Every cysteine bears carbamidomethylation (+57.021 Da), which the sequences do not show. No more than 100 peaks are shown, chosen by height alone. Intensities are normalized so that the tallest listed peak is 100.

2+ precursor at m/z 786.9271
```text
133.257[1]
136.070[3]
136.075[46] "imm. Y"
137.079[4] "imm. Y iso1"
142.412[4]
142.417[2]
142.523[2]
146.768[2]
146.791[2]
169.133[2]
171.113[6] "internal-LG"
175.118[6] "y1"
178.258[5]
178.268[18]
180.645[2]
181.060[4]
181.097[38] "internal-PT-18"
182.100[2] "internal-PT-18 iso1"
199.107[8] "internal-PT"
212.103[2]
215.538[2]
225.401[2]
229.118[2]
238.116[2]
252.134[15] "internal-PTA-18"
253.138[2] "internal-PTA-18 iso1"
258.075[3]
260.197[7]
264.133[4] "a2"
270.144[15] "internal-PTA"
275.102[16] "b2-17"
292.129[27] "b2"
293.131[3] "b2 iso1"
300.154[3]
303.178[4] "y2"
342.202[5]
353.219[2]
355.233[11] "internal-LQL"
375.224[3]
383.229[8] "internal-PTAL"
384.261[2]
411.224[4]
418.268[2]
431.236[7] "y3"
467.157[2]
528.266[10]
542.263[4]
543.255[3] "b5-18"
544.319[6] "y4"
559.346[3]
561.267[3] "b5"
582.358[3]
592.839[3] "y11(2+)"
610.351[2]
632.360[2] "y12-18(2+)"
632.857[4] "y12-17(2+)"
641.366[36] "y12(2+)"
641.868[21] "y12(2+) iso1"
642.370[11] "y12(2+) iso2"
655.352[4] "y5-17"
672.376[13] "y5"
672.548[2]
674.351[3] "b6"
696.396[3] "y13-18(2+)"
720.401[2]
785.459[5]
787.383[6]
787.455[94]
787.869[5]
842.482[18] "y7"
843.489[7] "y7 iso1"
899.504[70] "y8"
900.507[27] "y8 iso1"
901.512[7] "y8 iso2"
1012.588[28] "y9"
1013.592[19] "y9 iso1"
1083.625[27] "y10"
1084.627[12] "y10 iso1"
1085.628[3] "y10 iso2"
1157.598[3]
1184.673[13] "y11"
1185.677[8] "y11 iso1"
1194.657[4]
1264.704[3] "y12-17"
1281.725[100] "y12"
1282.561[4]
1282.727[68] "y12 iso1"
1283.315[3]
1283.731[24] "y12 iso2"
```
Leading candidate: YQPTALGGLQLQQR
Reliability: 99%
PTMs: none
Chemical formula: C69H113N21O21
Calculated mass: 1571.8420 Da
Error: -1.5 ppm
Explained intensity: 76%
Bonds covered: 11 of 13
From protein: Tenascin-R (TNR, A0A096NDK5)
Cleavage: one end was not made by the enzyme
Stretches of unproven order: Y1-Q2, G8-L9

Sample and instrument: Sample conditions: organism: Papio (baboon). Peptides were produced with trypsin as the protease. How were the spectra acquired? On Orbitrap Fusion Lumos, using HCD.